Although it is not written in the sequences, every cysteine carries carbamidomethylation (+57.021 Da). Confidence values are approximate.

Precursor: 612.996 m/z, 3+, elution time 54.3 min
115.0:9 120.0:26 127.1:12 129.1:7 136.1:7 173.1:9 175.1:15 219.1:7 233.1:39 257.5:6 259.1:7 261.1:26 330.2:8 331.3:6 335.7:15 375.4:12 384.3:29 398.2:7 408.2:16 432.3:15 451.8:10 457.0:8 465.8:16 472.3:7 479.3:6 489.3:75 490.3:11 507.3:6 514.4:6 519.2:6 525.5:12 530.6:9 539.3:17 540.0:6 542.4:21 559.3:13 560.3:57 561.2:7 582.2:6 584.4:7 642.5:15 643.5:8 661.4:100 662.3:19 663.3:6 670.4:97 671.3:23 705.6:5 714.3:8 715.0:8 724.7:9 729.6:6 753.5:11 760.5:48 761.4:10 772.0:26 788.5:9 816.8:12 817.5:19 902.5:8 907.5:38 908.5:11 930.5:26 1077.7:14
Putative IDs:
1) GRLSGAQPYFVTAGGVTR (confident)
Modified residues: none
Elemental formula: C81H129N25O24
Intensity explained: 65%
Cleavages seen: 10 of 17
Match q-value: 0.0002
From protein: SPOR domain-containing protein (N4G62_11335, A0ABU5LRP9)
Residues: 324-341
Observed mass: 1835.966 Da
Residues whose order the peaks leave open: G1-A6, G15-T17
Assigned peaks:
661.4  y7
670.4  b7
489.3  y5
560.3  y6
760.5  y8
907.5  y9
384.3  b8²⁺
120.0  Imm-F
930.5  b9
671.3  b7 isotope
542.4  b6
662.3  y7 isotope
539.3  b10²⁺
465.8  b9²⁺
432.3  y4
175.1  y1
335.7  b7²⁺
1077.7  b10
490.3  y5 isotope
908.5  y9 isotope
761.4  y8 isotope
561.2  y6 isotope
584.4  y11²⁺
136.1  Imm-Y
472.3  y5-NH3
259.1  y2-NH3
514.4  a6

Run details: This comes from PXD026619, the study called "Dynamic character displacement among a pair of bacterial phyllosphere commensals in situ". Organisms in this study: Rhizobium sp. Leaf68 and Sphingomonas sp. Leaf257. Protease for the digest: trypsin. Which instrument and fragmentation? Orbitrap Fusion and HCD. Fragments were measured at unit resolution, so match them within 0.5 m/z.